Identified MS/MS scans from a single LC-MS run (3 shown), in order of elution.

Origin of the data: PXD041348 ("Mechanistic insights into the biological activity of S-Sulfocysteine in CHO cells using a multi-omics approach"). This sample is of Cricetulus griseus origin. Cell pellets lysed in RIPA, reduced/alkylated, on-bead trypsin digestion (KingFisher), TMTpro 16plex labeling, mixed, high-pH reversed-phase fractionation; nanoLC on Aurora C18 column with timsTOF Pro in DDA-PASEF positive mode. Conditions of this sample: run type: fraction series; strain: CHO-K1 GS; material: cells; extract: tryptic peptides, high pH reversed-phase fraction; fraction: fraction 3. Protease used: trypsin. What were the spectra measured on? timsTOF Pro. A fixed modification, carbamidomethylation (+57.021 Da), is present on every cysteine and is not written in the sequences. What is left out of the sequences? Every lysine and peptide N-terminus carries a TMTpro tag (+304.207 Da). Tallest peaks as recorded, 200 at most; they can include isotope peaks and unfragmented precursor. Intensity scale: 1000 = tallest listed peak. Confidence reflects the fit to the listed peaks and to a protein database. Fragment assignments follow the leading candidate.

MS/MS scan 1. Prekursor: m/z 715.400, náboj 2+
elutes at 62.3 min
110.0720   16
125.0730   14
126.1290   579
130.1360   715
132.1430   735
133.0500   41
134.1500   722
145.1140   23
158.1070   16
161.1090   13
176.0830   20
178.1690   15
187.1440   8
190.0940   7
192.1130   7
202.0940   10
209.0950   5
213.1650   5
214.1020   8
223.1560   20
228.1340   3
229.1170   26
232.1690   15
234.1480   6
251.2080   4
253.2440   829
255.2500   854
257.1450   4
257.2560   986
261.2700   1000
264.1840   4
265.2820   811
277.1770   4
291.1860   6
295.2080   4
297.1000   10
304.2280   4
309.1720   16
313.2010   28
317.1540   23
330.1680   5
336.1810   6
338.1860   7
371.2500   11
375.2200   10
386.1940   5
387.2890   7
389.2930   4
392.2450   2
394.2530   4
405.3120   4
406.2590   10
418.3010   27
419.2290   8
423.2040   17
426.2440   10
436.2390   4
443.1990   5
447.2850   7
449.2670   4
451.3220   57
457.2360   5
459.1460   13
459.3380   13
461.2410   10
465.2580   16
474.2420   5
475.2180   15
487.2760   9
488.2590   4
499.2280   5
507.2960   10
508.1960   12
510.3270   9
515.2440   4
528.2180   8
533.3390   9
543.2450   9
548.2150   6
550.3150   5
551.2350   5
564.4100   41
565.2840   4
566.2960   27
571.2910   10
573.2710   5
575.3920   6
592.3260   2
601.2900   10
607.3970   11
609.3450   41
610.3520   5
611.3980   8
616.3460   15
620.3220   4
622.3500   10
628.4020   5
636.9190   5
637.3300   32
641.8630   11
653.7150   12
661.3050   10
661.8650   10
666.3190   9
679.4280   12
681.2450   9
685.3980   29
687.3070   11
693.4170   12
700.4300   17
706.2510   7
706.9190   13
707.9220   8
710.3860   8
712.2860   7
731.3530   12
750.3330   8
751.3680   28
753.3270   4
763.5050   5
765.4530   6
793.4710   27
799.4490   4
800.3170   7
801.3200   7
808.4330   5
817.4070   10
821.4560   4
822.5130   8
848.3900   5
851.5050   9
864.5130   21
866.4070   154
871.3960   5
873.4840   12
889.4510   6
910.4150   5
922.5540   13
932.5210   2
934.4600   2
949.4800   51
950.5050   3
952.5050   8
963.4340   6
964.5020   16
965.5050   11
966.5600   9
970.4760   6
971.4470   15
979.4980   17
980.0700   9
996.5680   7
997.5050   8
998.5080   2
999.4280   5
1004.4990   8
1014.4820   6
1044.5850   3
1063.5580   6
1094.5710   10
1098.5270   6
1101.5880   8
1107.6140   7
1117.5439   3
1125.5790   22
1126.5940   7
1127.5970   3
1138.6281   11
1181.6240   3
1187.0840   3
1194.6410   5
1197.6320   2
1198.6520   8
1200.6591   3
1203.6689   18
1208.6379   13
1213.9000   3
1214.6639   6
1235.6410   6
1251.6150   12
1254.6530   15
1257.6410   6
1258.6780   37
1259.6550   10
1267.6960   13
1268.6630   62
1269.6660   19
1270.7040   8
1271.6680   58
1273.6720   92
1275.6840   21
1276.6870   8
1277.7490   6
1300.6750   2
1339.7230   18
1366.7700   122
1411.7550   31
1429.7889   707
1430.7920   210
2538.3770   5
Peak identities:
y1: 451.3220
y2: 564.4100
y3: 679.4280
y4: 793.4710
y5: 864.5130
b2: 566.2960
b3: 637.3300
b4: 751.3680
b5: 866.4070
b6: 979.4980
b5-H2O: 848.3900
a3: 609.3450
reporter: 126.1290
reporter: 130.1360
reporter: 132.1430
reporter: 134.1500
a3 isotope: 610.3520
First choice: CTANDLK
Chance of being right: 0.90
Modifications: only the fixed ones; Formula: C48[13C]14H106N12[15N]4O19S; Share of listed intensity explained: 30%

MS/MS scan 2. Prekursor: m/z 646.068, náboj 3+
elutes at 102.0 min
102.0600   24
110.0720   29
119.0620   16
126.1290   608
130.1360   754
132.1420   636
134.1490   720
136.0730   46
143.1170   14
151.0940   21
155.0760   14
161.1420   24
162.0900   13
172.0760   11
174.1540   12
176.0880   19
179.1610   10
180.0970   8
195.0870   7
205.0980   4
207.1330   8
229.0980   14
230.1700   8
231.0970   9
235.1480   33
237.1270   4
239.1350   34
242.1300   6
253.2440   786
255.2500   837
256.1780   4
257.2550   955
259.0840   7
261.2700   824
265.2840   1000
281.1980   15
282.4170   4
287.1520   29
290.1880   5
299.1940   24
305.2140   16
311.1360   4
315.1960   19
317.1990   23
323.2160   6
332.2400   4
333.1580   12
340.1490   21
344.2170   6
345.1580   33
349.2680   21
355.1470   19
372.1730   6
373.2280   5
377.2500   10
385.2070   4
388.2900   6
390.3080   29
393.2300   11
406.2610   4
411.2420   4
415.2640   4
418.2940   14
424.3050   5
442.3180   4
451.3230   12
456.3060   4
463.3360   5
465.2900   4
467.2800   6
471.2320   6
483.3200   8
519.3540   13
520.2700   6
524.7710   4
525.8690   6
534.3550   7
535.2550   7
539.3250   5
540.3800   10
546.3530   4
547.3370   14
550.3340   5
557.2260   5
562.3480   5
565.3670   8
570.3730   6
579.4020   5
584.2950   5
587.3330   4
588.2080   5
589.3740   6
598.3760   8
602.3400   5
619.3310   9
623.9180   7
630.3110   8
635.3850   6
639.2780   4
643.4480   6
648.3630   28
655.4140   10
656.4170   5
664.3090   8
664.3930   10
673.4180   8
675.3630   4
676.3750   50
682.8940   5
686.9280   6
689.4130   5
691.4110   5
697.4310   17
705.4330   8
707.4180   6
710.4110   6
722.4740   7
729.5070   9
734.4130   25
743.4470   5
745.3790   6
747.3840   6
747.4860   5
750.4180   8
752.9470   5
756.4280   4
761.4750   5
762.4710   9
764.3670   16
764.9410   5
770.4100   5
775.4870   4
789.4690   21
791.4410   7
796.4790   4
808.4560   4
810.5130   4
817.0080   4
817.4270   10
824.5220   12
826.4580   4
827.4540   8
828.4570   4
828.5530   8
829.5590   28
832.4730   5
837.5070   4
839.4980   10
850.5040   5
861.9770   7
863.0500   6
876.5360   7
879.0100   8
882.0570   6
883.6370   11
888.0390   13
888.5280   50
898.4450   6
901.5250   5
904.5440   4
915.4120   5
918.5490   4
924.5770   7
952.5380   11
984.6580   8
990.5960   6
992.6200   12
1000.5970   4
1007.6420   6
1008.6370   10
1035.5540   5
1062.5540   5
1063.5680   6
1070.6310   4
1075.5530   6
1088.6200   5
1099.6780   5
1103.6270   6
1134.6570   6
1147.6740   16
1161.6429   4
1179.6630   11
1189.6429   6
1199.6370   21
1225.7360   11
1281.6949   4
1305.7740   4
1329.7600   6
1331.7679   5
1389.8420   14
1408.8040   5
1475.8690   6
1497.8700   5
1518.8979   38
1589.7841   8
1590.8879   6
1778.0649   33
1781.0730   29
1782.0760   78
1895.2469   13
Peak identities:
y1: 451.3230
y2: 883.6370
y2(2+): 442.3180
y3: 984.6580
y6: 1389.8420
y7: 1518.8979
b1: 418.2940
b2: 547.3370
b3: 676.3750
b4: 789.4690
b5: 952.5380
b7(2+): 743.4470
y4-H2O(2+): 565.3670
y6-NH3(2+): 686.9280
b6-H2O: 1035.5540
a1: 390.3080
a2: 519.3540
a4: 761.4750
imm(Y): 136.0730
cleaved tag: 305.2140
reporter: 126.1290
reporter: 130.1360
reporter: 132.1420
reporter: 134.1490
First choice: LEELYTKK
Chance of being right: 0.90
Modifications: only the fixed ones; Formula: C71[13C]21H153N13[15N]6O24; Share of listed intensity explained: 33%

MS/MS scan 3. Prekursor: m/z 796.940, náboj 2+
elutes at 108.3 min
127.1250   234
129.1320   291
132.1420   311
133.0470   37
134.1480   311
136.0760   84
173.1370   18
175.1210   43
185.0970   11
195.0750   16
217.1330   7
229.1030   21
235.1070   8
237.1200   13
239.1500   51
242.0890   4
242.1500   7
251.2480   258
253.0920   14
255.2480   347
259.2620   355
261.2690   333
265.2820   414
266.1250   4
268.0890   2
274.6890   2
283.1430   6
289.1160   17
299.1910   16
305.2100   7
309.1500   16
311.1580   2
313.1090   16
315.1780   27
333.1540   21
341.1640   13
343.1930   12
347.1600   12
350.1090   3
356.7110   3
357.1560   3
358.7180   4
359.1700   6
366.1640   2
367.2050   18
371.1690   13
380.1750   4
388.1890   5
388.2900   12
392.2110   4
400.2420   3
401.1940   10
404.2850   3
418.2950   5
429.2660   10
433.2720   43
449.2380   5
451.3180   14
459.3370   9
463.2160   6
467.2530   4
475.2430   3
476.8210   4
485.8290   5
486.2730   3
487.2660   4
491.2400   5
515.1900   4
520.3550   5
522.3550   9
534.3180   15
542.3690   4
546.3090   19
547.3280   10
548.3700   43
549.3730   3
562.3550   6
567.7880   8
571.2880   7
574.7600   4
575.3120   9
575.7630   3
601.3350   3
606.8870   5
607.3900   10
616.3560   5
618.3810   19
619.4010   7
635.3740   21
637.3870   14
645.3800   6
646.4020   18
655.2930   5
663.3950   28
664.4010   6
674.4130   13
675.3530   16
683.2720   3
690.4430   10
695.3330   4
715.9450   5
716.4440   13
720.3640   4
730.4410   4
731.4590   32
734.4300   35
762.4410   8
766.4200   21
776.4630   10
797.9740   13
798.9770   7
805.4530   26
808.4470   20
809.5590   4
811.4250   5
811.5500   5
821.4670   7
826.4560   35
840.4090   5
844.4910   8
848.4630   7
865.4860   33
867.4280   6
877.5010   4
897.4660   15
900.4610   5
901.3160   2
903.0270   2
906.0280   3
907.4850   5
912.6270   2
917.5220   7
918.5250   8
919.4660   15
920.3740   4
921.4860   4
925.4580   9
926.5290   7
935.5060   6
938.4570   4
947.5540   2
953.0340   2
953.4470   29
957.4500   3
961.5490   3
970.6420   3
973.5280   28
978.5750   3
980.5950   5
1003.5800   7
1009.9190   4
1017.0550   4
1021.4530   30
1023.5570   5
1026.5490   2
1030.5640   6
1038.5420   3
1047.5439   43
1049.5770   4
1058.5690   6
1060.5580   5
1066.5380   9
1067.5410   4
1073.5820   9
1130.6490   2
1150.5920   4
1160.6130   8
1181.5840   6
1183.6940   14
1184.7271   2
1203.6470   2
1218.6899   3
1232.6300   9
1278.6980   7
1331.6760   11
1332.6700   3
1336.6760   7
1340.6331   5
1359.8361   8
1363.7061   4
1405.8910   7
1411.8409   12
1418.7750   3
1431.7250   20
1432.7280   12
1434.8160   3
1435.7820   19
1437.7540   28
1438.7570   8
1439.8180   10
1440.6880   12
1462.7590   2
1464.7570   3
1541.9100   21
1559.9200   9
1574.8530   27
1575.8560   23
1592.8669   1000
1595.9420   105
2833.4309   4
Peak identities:
y1: 175.1210
y5: 546.3090
y6: 675.3530
y8: 919.4660
y9: 1047.5439
y10: 1160.6130
b1: 433.2720
b3: 674.4130
b4: 805.4530
b10: 1418.7750
y3-NH3: 359.1700
b6-NH3: 1030.5640
reporter: 127.1250
reporter: 129.1320
reporter: 132.1420
reporter: 134.1480
First choice: QLQMLELGSNR
Chance of being right: 0.90
Modifications: only the fixed ones; Formula: C61[13C]7H118N18[15N]2O21S; Share of listed intensity explained: 23%